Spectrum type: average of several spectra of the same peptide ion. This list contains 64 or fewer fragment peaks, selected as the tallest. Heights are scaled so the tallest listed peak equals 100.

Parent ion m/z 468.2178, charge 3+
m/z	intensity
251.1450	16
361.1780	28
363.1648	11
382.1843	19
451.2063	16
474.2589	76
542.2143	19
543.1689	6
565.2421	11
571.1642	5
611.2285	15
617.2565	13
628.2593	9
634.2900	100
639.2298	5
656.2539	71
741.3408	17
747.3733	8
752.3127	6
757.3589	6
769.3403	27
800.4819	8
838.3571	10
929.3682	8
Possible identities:
1. LHMC[+57.0215]NLC[+57.0215]LEGR	confident, 99%
Formula: C56H95N19O17S3
Explained intensity: 84%
Bond coverage: 7 of 10
Stretches of unproven order: L1-H2, E9-R11
Identified fragments: 361.1780 -> y3, 474.2589 -> y4, 634.2900 -> y5, 747.3733 -> y6, 251.1450 -> b2, 382.1843 -> b3, 542.2143 -> b4, 656.2539 -> b5, 769.3403 -> b6, 929.3682 -> b7, 617.2565 -> y5-NH3, 639.2298 -> b5-NH3, 752.3127 -> b6-NH3, 628.2593 -> a5, 741.3408 -> a6, 543.1689 -> HMC[+57.0215]N internal

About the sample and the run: Sample organism: Zea mays. Fragmentation type: CID.